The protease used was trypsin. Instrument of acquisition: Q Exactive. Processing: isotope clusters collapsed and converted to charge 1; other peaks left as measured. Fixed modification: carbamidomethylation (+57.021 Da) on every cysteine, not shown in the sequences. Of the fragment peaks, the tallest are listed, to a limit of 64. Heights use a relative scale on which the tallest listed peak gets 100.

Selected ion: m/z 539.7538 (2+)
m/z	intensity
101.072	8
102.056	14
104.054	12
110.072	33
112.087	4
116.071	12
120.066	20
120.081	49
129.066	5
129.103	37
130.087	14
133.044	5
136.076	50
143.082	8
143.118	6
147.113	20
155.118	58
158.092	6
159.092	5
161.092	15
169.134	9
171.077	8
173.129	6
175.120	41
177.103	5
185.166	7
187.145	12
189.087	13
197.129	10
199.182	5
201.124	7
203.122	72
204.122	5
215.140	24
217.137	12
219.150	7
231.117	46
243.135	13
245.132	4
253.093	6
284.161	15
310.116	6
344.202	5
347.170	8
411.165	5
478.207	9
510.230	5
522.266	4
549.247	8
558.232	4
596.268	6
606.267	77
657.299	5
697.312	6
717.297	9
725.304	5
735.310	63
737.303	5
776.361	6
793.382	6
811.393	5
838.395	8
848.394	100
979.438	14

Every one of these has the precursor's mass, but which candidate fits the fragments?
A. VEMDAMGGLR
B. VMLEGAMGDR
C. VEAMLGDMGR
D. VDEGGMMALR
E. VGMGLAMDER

B, VMLEGAMGDR. Match counts for b and y ions: 2 for A, 10 for B, 3 for C, 2 for D and 2 for E.

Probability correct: 99%
What each peak is:
internal GA-CO 101.072
imm E 102.056
imm M 104.054
imm R-NH3 112.087
internal GA 129.066
y1-NH3 158.092
y1 175.120
a2 203.122
internal LE-CO 215.140
internal ML-CO 217.137
b2 231.117
internal LE 243.135
internal ML 245.132
b3 344.202
y3 347.170
y4 478.207
y5 549.247
y6 606.267
y7-H2O 717.297
y7 735.310
y8 848.394
y9 979.438